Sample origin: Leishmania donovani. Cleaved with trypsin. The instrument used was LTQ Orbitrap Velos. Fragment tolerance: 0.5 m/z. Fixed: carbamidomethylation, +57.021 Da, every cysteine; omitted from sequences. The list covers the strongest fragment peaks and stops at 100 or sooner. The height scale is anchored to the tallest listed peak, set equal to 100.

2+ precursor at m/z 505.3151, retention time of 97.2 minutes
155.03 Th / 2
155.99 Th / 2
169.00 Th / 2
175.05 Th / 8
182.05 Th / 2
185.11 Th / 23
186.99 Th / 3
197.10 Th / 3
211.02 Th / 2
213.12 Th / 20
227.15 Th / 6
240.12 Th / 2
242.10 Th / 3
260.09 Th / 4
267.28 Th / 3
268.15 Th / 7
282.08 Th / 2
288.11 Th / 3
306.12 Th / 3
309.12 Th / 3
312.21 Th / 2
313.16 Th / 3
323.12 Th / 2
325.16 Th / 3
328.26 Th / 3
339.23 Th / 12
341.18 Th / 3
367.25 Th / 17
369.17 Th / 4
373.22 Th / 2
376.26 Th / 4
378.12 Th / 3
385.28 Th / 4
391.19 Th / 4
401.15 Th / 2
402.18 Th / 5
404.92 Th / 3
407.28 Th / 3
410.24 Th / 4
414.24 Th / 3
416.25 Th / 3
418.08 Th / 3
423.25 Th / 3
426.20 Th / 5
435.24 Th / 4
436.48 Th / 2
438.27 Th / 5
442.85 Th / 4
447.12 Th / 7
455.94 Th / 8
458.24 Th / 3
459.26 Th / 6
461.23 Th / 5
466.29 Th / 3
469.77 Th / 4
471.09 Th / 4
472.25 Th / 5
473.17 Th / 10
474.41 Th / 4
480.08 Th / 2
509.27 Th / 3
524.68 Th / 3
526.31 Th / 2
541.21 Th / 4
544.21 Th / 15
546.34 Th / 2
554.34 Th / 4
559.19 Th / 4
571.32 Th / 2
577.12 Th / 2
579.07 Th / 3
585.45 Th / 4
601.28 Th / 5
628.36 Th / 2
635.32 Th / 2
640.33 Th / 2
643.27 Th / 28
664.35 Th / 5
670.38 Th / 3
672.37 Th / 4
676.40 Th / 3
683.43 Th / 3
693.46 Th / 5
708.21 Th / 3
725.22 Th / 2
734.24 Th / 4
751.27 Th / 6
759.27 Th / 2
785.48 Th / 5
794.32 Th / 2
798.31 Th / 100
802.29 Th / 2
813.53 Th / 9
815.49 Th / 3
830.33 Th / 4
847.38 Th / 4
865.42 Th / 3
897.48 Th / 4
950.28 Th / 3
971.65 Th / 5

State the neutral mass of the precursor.
1008.616 Da. Working: subtract the proton mass 1.00728 from the m/z, then multiply by 2.

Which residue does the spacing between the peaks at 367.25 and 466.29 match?
The spacing of 99.04 matches valine (V), whose residue mass is 99.07.

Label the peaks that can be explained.
175.05 = y1 | 402.18 = y3 | 473.17 = y4 | 544.21 = y5 | 643.27 = y6 | 813.53 = y8 | 197.10 = b2 | 367.25 = b4 | 466.29 = b5 | 339.23 = a4

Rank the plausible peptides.
* VPGIVAAINR (prob. 0.99)

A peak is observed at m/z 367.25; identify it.
m/z 367.25 is identified as b4, representing the first 4 residues (VPGI), charge 1+.

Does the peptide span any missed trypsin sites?
It has none.

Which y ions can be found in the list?
y1, y3, y4, y5, y6 and y8.

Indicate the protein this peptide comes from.
methionine--tRNA ligase (CGC20_22480, A0A504Y1G6), residues 753 to 762 (not unique: other genes encoding it, 4).